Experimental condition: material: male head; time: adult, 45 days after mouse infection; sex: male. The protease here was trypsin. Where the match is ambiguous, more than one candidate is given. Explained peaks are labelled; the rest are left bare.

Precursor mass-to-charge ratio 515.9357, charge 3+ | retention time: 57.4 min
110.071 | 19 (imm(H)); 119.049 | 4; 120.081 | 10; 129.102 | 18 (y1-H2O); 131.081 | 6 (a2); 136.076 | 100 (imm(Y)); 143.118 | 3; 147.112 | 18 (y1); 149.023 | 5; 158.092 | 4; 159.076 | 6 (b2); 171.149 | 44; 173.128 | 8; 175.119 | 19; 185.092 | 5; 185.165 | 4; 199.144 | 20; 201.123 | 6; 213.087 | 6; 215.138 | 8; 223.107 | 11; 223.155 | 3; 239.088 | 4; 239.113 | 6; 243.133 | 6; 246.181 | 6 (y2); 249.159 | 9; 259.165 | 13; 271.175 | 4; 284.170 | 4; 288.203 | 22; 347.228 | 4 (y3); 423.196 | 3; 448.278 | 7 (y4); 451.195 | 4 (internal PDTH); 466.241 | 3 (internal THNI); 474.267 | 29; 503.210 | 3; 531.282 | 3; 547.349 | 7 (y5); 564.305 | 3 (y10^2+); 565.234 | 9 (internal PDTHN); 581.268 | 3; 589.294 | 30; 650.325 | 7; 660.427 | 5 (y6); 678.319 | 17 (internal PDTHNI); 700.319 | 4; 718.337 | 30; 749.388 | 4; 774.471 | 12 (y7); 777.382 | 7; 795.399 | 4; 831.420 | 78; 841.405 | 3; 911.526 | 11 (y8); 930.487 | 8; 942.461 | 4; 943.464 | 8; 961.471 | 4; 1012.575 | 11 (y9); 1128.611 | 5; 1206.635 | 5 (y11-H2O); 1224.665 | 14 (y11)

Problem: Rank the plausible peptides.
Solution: ASYPDTHNIVTTVK
Posterior probability: 0.99

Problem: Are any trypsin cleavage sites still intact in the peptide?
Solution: There are none.

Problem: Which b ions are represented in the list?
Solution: b2.

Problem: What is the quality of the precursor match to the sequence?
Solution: Computed m/z 515.9351, giving +1.2 ppm error.

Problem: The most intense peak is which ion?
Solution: At m/z 136.076 the ion is imm(Y), which denotes the immonium ion of tyrosine.